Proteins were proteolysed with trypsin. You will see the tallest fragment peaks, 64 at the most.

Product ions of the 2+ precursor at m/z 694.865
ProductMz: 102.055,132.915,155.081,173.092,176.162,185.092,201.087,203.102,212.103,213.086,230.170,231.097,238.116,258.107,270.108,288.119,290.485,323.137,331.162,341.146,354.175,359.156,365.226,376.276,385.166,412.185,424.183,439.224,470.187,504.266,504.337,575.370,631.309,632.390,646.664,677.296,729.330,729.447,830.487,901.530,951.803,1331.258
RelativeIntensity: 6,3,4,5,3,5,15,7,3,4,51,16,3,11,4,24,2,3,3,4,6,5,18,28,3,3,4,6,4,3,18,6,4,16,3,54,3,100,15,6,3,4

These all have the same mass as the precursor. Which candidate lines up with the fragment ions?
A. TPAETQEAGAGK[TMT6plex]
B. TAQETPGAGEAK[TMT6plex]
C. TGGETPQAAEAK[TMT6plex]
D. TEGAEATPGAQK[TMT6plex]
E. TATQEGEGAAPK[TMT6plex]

Candidate D, TEGAEATPGAQK[TMT6plex].

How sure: almost certain
Marked peaks: 102.06 [imm(E)], 155.08 [internal PG], 173.09 [internal AT], 201.09 [internal AE], 203.10 [a2], 213.09 [b2-H2O], 230.17 [tag ion], 231.10 [b2], 258.11 [internal EGA], 270.11 [b3-H2O], 288.12 [b3], 331.16 [a4], 341.15 [b4-H2O], 354.18 [internal PGAQ], 359.16 [b4], 376.28 [y1], 470.19 [b5-H2O], 504.34 [y2], 575.37 [y3], 632.39 [y4], 729.45 [y5], 830.49 [y6], 901.53 [y7]